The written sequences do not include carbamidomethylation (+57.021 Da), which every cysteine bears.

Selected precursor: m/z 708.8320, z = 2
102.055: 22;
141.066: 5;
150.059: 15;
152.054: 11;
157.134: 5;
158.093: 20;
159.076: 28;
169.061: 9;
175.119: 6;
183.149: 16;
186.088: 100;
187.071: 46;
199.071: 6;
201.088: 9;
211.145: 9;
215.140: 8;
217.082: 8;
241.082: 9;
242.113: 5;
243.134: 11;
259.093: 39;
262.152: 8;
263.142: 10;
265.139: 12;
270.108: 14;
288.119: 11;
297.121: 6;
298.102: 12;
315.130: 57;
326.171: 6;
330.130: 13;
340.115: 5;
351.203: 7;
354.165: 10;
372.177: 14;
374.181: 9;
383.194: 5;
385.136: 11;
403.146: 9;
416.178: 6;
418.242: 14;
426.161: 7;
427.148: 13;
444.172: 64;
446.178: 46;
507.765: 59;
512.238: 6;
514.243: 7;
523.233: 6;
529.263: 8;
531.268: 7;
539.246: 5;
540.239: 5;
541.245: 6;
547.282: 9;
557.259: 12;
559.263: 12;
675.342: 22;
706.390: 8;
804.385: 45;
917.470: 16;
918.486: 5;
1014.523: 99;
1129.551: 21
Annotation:
175.12 y1 +R
262.15 y2 +S
418.24 y4 +GV
547.28 y5 +E
675.34 y6 +Q
804.39 y7 +E
917.47 y8 +I
1014.52 y9 +P
507.77 y9^2
1129.55 y10 +D
187.07 b2 +DA
288.12 b3 +T
403.15 b4 +D
158.09 y1-NH3
169.06 b2-H2O
270.11 b3-H2O
385.14 b4-H2O
159.08 a2
183.15 int PI-CO
199.07 int TD-H2O
211.15 int PI
215.14 int IE-CO
217.08 int TD
243.13 int IE
297.12 int QEG-H2O
315.13 int QEG
326.17 int DPI
444.17 int EQEG
102.06 immonium E
Peptide: DATDPIEQEGVSR
Confidence: 99%
Chemical formula: C57H93N17O25; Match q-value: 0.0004; From protein: 5-taurinomethyluridine-[tRNA] synthase subunit GTPB3, mitochondrial (GTPBP3, A0A8V1ALC1); Position in protein: 300-312; Order not fixed by the main ion series: D1-A2, G10-V11

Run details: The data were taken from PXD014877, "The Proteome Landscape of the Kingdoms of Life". Sample details: organism: Gallus gallus; fraction: high-pH fraction 7. Protein digestion was performed with trypsin. The fragmentation method was HCD, and the measurements were made on Q Exactive.